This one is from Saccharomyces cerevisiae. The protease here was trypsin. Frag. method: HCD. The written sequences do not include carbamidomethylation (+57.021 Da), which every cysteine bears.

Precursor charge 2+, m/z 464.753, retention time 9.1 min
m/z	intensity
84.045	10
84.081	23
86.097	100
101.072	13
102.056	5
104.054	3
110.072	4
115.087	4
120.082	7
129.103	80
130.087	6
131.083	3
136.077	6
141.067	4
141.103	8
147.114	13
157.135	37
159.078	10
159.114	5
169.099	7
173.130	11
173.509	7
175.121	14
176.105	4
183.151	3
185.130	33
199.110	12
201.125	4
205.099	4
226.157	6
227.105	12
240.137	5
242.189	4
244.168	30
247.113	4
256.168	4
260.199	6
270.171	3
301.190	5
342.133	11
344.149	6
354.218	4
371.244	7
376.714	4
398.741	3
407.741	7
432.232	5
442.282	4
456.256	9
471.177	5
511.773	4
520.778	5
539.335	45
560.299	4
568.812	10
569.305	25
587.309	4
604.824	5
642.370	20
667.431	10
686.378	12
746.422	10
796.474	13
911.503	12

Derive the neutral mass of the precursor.
The expression (m/z − 1.00728) × 2 evaluates to 927.491 Da.

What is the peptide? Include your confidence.
TGQPLMGPK
Assignment confidence: confident, 99%

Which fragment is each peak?
147.114 -> y1; 244.168 -> y2; 301.190 -> y3; 432.232 -> y4; 642.370 -> y6; 159.078 -> b2; 129.103 -> y1-18; 130.087 -> y1-17; 226.157 -> y2-18; 141.067 -> b2-18; 131.083 -> a2; 84.045 -> imm. Q-17; 84.081 -> imm. K-17; 86.097 -> imm. L/I; 101.072 -> imm. Q; 104.054 -> imm. M